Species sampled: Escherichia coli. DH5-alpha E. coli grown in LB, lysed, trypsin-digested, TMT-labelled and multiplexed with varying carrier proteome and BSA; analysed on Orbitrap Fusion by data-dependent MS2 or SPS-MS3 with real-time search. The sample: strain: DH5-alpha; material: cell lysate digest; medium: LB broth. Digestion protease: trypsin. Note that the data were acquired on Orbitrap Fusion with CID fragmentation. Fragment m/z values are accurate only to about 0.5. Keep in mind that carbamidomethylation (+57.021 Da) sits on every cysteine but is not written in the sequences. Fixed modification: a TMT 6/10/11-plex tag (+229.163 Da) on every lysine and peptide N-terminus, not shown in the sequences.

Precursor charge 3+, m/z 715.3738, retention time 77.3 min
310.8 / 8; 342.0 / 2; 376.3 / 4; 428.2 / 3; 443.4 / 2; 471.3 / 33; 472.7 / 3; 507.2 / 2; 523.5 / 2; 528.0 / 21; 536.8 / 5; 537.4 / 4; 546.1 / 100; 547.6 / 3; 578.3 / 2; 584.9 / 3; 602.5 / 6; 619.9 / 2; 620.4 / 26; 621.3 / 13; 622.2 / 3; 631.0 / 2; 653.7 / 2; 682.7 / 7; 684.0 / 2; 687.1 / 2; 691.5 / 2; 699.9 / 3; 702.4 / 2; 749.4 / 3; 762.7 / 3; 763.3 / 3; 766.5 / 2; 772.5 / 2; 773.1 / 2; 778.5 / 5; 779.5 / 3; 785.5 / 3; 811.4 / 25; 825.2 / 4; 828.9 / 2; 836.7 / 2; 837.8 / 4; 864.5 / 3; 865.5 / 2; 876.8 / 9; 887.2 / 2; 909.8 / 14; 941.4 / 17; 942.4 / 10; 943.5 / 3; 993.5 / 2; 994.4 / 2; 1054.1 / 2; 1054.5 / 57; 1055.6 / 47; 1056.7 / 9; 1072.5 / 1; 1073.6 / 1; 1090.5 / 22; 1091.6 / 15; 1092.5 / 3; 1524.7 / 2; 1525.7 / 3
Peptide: TANDFYIPEDEPFK (0.99)
Molecular formula: C94[13C]8H148N18[15N]2O30 | Calculated monoisotopic mass: 2143.0879 Da | Matched intensity: 78% | Backbone bonds with an ion: 8 of 13 | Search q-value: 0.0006 | Residues the ladder does not order: T1-F5, P8-E9
Matched peaks: {"y7++": 546.1, "b7": 1054.5, "b7 M+1": 1055.6, "b6++": 471.3, "y3": 620.4, "b12++": 811.4, "y7": 1090.5, "b7++": 528.0, "b6": 941.4, "y7 M+1": 1091.6, "y3 M+1": 621.3, "b6 M+1": 942.4, "y3++": 310.8, "y8++": 602.5, "b5": 778.5, "y7-H2O++": 536.8, "y1": 376.3, "b11++": 763.3, "b5 M+1": 779.5, "y4": 749.4, "y5": 864.5, "y9++": 684.0, "b11": 1524.7}